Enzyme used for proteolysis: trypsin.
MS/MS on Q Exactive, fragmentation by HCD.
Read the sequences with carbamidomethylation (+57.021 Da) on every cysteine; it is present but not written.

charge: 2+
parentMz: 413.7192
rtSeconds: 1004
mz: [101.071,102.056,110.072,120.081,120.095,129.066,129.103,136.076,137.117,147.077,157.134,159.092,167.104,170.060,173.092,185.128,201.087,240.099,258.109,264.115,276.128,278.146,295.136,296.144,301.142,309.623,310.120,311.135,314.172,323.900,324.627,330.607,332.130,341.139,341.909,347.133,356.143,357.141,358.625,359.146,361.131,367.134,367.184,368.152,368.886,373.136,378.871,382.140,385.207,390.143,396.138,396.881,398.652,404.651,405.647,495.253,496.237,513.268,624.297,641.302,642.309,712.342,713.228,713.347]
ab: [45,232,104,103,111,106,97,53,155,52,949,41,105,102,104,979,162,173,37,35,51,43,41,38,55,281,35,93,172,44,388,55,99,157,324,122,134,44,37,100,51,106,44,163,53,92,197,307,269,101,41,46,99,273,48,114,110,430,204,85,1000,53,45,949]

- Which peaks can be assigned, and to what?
  imm. Q at 101.071; imm. E at 102.056; a2 at 157.134; internal-AE-CO at 173.092; b2 at 185.128; internal-AE at 201.087; internal-EQ-H2O at 240.099; internal-EQ at 258.109; b3 at 314.172; y3 at 385.207; b5-H2O at 495.253; b5-NH3 at 496.237; b5 at 513.268; b6-H2O at 624.297; b6 at 642.309; y6 at 713.347

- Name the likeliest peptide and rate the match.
  LAEQAER(+10) - 0.99

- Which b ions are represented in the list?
  b2, b3, b5 and b6.

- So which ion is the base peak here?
  The ion b6 gives the peak at m/z 642.309; it corresponds to the first 6 residues (LAEQAE), charge 1+.

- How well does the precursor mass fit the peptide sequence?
  Compared with the calculated m/z (413.7183), the error amounts to +2.2 ppm.